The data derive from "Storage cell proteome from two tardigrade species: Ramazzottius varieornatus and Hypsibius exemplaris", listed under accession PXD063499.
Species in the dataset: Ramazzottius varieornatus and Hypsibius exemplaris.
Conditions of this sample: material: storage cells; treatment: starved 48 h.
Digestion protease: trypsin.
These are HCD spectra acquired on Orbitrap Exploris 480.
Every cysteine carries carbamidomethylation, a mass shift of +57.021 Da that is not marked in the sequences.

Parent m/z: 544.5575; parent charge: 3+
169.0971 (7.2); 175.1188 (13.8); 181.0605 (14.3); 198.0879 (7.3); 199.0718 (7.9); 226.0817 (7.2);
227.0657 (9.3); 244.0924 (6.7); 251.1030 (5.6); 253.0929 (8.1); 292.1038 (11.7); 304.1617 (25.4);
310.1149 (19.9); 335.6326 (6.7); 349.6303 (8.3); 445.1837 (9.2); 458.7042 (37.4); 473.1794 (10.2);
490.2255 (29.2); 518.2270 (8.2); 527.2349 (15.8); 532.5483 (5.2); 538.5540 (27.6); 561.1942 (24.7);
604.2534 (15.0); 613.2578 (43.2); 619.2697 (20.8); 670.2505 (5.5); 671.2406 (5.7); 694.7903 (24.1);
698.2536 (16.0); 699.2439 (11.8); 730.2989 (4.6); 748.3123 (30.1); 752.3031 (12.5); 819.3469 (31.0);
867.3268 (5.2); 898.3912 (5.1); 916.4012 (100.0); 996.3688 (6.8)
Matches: {"QDYGDHPAEEGEER": "almost certain"}
Modified residues: none
Elemental formula: C66H94N20O29
Precursor error: +0.7 ppm
Cleavages seen: 11 of 13
Source protein: Uncharacterized protein (RvY_02313-1, A0A1D1UN19)
Location: 91-104
Taxon: Ramazzottius varieornatus
Order taken from the database: G4-D5, G11-E12
Explained peaks:
internal PA	169.0971
y1	175.1188
b2-H2O	226.0817
b2-NH3	227.0657
b2	244.0924
internal DH	253.0929
y2	304.1617
internal GDH	310.1149
b6-H2O^2+	349.6303
y8^2+	458.7042
internal YGDH	473.1794
y4	490.2255
y9-H2O^2+	518.2270
y9^2+	527.2349
parent-H2O^3+	538.5540
b5-H2O	561.1942
y11-H2O^2+	604.2534
y11^2+	613.2578
y5	619.2697
y12^2+	694.7903
b6-H2O	698.2536
b6-NH3	699.2439
y6-H2O	730.2989
y6	748.3123
y13^2+	752.3031
y7	819.3469
b8-NH3	867.3268
y8-H2O	898.3912
y8	916.4012
b9-NH3	996.3688